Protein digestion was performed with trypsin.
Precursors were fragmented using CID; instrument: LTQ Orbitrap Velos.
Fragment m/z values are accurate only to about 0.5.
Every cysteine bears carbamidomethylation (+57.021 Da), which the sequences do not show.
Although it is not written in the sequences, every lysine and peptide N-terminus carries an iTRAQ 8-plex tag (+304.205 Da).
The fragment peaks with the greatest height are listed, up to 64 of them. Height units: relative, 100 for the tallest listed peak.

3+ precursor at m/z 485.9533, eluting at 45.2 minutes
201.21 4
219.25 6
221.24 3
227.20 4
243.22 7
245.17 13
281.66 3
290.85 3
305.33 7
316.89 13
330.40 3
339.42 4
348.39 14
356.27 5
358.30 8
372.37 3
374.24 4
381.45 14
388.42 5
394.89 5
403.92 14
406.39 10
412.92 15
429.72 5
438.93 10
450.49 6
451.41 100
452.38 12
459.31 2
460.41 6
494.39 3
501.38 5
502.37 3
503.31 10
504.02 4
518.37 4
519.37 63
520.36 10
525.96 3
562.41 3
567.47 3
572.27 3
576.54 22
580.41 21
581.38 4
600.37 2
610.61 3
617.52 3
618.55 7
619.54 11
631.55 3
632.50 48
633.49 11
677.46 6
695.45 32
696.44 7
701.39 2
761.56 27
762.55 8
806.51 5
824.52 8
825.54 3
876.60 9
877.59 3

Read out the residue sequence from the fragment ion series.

Neutral mass 1454.838 Da (precursor m/z 485.9533, 3+).

y ladder, starting at 19.018 for water plus a proton, read from the C-terminus:
y1 451.41: +432.39 = K(+304.21)
y2 580.41: +129.00 = E
y3 695.45: +115.04 = D
y4 824.52: +129.07 = E
Gap from the last y ion to MH+: 631.33 = an unresolved gap

The b ions, taken from the N-terminus, build up from a proton (1.007):
b1 406.39: +405.38 = T with the terminal +304.21
b2 519.37: +112.98 = L/I
b3 632.50: +113.13 = L/I
b4 761.56: +129.06 = E
b5 876.60: +115.04 = D
Remaining mass between the last b ion and MH+ - H2O: 561.23 = a gap, perhaps E + K(+304.21)

Peptide matched to the spectrum: TILEDEK, computed mass 1454.844 Da. The steps do not tell L from I, so the letters chosen there are not shown by the ladders.

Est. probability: 99%
Assignments:
451.41 → y(1)
580.41 → y(2)
695.45 → y(3)
348.39 → y(3)^2
824.52 → y(4)
412.92 → y(4)^2
525.96 → y(6)^2
406.39 → b(1)
519.37 → b(2)
632.50 → b(3)
316.89 → b(3)^2
761.56 → b(4)
381.45 → b(4)^2
876.60 → b(5)
438.93 → b(5)^2
503.31 → b(6)^2
562.41 → y(2)-H2O
677.46 → y(3)-H2O
806.51 → y(4)-H2O
403.92 → y(4)-H2O^2
501.38 → b(2)-H2O
452.38 → y(1)+i
520.36 → b(2)+i
581.38 → y(2)+i
633.49 → b(3)+i
696.44 → y(3)+i
762.55 → b(4)+i
825.54 → y(4)+i
877.59 → b(5)+i